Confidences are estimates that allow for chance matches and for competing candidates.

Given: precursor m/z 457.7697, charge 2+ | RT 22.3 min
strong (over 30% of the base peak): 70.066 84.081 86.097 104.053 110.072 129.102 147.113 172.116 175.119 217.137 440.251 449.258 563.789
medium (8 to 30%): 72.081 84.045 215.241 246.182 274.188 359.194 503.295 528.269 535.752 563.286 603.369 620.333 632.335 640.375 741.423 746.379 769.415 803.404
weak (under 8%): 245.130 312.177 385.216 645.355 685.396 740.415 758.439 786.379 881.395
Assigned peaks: 175.119 (y1), 312.177 (y2), 645.355 (y5), 758.439 (y6), 603.369 (b5), 740.415 (b6), 741.423 (y6-NH3), 449.258 (prec-NH3²⁺), 86.097 (immonium L/I), 110.072 (immonium H)
Likeliest peptide: RLGYIHR
ID confidence: highly likely
Close rivals: none found
Chemical formula: C41H67N15O9
Error: +0.2 ppm
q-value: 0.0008
Protein: ATP-dependent RNA helicase A (Dhx9, O70133)
Location: 901-907
Order not fixed by the main ion series: G3-I5

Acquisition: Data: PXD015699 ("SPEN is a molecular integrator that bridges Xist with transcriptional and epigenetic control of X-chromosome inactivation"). The sample analysed here came from Mus musculus. Experimental condition: material: nuclear extract; extract: GFP-trap immunoprecipitate. Proteins were cut into peptides with trypsin. Acquired on Q Exactive HF-X with HCD.